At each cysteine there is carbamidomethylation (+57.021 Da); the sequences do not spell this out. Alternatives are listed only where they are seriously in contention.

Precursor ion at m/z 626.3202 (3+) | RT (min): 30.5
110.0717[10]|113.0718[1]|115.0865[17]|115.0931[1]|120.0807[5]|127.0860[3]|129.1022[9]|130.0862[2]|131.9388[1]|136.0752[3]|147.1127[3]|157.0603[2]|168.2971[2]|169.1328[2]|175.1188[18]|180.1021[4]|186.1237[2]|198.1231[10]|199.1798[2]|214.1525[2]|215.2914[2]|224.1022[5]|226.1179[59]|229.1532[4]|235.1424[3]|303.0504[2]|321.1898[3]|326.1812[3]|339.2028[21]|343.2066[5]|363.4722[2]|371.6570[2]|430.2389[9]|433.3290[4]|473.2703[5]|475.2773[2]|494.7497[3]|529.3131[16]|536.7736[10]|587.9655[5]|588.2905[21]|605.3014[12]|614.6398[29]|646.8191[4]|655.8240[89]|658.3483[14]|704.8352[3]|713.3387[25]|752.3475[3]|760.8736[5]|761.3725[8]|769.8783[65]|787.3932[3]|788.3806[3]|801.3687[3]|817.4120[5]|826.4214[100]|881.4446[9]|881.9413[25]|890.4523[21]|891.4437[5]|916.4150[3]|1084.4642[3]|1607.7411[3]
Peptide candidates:
  PQLLDTHREEEVSPAR	99%
Calculated mass: 1875.9439 Da | Mass error: -2.7 ppm | Cleavages seen: 13 of 15 | Observed mass: 1875.939 Da
Assignments:
y1+: 175.1188
y3+: 343.2066
y4+: 430.2389
y5+: 529.3131
y6+: 658.3483
y7+: 787.3932
y9++: 536.7736
y10++: 605.3014
y11++: 655.8240
y12++: 713.3387
y13++: 769.8783
y14++: 826.4214
y15++: 890.4523
b2+: 226.1179
b3+: 339.2028
y3-NH3+: 326.1812
y11-H2O++: 646.8191
y13-H2O++: 760.8736
y13-NH3++: 761.3725
y14-H2O++: 817.4120
y15-H2O++: 881.4446
y15-NH3++: 881.9413
b3-H2O+: 321.1898
a2+: 198.1231
imm H: 110.0717

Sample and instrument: Origin (species): Homo sapiens. Precursor fragmentation: HCD.